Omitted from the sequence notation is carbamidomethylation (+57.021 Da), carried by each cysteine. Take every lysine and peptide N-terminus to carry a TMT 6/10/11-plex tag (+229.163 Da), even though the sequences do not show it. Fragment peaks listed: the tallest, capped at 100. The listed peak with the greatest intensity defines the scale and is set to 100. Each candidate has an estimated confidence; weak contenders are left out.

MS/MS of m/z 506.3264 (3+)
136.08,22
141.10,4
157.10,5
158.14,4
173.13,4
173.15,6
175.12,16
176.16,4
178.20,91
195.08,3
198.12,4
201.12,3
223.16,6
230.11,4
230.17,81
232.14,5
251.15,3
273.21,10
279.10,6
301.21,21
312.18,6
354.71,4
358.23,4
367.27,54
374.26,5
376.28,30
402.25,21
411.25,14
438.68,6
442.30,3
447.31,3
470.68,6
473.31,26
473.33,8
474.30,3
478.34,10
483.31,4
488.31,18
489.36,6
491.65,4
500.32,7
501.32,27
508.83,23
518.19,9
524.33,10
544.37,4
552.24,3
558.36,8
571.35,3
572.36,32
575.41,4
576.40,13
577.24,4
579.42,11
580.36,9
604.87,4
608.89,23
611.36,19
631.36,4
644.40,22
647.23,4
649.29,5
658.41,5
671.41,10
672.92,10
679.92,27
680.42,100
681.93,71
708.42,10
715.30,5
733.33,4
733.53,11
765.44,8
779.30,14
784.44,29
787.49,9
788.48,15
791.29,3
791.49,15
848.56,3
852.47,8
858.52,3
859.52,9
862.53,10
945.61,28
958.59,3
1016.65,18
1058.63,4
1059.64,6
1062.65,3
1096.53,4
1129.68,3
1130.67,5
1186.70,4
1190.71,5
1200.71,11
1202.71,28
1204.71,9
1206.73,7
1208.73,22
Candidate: ATVAPDKK (very high)
Mods: only the fixed ones; Calculated mass: 1515.9593 Da; Backbone bonds with an ion: 7 of 7; Source protein: Bifunctional glutamate/proline--tRNA ligase (Eprs1, Q8CGC7); Residues: 174-181; Taxon: Mus musculus; Observed mass: 1515.957 Da; Stretches of unproven order: none
Ions assigned:
ion	m/z
y1 +K	376.28
y2 +K	733.53
y2++	367.27
y3 +D	848.56
y4 +P	945.61
y4++	473.31
y5 +A	1016.65
y5++	508.83
y6++ +V	558.36
y7++ +T	608.89
b1 +A	301.21
b2 +T	402.25
b3 +V	501.32
b4 +A	572.36
b6 +PD	784.44
b7++ +K	571.35
b3-H2O	483.31
a1	273.21
a2	374.26
a3	473.33
a4	544.37
p-H2O+++	500.32
tag ion	230.17

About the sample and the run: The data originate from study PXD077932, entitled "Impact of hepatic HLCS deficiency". Species sampled: Mus musculus. Sample details: run type: fraction series; material: liver; genotype: Hlcs floxed; time: 24 h fasted; tmt mix: eGFP-injected control and iCre-injected Hlcs liver knockout; fraction: 8. Protease for the digest: trypsin. Instrument: Orbitrap Fusion Lumos, HCD.